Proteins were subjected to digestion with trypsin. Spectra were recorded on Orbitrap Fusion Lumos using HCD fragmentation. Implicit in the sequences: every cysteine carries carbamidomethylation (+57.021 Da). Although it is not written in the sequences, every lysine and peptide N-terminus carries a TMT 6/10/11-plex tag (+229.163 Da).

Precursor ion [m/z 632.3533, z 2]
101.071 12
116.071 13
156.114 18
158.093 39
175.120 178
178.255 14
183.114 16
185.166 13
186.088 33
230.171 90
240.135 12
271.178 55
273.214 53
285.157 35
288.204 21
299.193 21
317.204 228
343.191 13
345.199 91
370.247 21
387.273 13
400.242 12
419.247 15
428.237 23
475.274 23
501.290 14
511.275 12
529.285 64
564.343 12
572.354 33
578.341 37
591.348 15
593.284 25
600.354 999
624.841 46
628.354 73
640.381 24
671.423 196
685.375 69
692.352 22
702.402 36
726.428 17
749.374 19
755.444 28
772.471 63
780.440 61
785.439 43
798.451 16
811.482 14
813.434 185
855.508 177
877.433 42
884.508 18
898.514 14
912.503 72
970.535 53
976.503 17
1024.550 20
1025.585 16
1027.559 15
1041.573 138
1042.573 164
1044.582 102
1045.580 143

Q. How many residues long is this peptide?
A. It has 9 residues.

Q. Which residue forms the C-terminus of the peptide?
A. Residue: arginine (R).

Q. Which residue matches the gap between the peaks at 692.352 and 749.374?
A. They sit 57.022 apart, and that matches glycine (G) (residue mass 57.021).

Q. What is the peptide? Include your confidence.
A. DM(+15.99)TVGQVLR
Chance of being right: 0.99
Competing matches: nothing close

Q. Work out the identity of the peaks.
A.
m/z 175.12: y1
m/z 288.20: y2
m/z 387.27: y3
m/z 572.35: y5
m/z 671.42: y6
m/z 772.47: y7
m/z 345.20: b1
m/z 593.28: b3
m/z 692.35: b4
m/z 749.37: b5
m/z 877.43: b6
m/z 976.50: b7
m/z 158.09: y1-17
m/z 271.18: y2-17
m/z 370.25: y3-17
m/z 755.44: y7-17
m/z 855.51: y8-64
m/z 428.24: b2-64
m/z 529.29: b3-64
m/z 628.35: b4-64
m/z 685.38: b5-64
m/z 813.43: b6-64
m/z 912.50: b7-64
m/z 1025.59: b8-64
m/z 317.20: a1
m/z 600.35: p-64(2+)
m/z 285.16: internal VGQ
m/z 101.07: immonium Q
m/z 230.17: cleaved tag

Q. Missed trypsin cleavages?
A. No missed sites.

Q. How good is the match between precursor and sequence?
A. m/z calculated: 632.3501. Resulting error: +5.1 ppm.

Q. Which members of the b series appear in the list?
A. b1, b3, b4, b5, b6 and b7.